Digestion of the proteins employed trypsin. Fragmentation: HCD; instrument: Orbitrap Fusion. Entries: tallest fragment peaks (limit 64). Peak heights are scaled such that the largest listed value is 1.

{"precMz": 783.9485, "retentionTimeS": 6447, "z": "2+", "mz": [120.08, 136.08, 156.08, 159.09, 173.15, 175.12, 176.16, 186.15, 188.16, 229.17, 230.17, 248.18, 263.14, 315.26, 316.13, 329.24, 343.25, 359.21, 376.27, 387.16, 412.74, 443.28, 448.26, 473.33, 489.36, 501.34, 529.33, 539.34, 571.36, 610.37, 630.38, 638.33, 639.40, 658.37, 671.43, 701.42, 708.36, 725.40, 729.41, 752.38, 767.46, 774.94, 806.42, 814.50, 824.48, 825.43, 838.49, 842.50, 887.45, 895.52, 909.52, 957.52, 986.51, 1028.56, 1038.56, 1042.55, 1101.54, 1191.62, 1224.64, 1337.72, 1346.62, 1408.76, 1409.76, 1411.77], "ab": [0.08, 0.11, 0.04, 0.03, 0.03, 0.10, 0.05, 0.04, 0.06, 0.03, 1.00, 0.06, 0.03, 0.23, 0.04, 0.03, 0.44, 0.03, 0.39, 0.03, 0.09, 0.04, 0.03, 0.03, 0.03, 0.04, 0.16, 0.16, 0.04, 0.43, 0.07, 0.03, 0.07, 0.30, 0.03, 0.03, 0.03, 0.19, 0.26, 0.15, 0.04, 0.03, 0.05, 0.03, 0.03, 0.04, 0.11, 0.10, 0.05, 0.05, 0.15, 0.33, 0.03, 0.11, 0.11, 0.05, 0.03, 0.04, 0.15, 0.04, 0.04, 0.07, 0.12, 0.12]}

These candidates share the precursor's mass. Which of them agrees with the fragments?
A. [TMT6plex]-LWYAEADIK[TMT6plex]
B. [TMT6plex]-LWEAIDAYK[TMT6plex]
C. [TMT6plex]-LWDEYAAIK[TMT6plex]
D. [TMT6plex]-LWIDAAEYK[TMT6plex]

Candidate B: [TMT6plex]-LWEAIDAYK[TMT6plex].

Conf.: almost certain
Fragment matches: {"intact tag": 230.17, "b1": 343.25, "y3": 610.37, "y1": 376.27, "b6": 957.52, "b3": 658.37, "b4": 729.41, "a1": 315.26, "y4": 725.40, "y2": 539.34, "b2": 529.33, "y6": 909.52, "y8": 1224.64, "b7": 1028.56, "imm. Y": 136.08, "y7": 1038.56, "y5": 838.49, "b5": 842.50, "a3": 630.38, "int. WE": 316.13, "a2": 501.34, "b8": 1191.62, "imm. W": 159.09, "b5-H2O": 824.48, "int. WEA": 387.16, "a4": 701.42, "a5": 814.50, "precursor-H2O++": 774.94}